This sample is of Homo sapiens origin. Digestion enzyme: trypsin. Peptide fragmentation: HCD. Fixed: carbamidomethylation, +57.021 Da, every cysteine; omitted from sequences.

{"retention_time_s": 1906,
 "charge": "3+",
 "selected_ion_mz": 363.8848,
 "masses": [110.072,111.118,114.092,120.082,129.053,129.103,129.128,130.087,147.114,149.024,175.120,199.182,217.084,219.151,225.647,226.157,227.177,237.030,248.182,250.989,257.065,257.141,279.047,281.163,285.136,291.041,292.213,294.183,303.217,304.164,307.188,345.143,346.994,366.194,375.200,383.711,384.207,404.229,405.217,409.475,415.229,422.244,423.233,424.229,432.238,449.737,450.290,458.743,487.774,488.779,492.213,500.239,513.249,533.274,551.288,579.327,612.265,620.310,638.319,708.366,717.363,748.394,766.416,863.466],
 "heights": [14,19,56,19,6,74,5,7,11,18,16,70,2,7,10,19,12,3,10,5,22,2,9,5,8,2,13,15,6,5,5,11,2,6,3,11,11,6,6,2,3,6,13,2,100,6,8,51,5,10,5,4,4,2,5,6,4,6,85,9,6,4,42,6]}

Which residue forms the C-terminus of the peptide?
K, that is, lysine.

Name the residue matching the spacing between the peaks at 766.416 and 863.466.
The gap equals 97.050 and corresponds to proline (P), which has a residue mass of 97.053.

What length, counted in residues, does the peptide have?
The peptide has 9 residues.

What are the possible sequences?
1) ILPKSEQFK (almost certain, 99%)

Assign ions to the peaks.
120.082 imm. F | 129.103 y1-H2O | 130.087 y1-NH3 | 147.114 y1 | 199.182 a2 | 217.084 internal SE | 226.157 internal PK | 227.177 b2 | 294.183 y2 | 345.143 internal SEQ | 375.200 y6-NH3++ | 383.711 y6++ | 405.217 y3-NH3 | 422.244 y3 | 423.233 y7-H2O++ | 432.238 y7++ | 488.779 y8++ | 492.213 internal SEQF | 533.274 y4-H2O | 551.288 y4 | 620.310 y5-H2O | 638.319 y5 | 717.363 internal PKSEQF | 766.416 y6 | 863.466 y7

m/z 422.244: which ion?
The annotation at m/z 422.244 is y3, which stands for the last 3 residues (QFK), charge 1+.

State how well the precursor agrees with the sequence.
The m/z calculates to 363.8816, so the error is +8.8 ppm.

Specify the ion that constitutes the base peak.
The identity of the m/z 432.238 peak is y7++: the last 7 residues (PKSEQFK), charge 2+.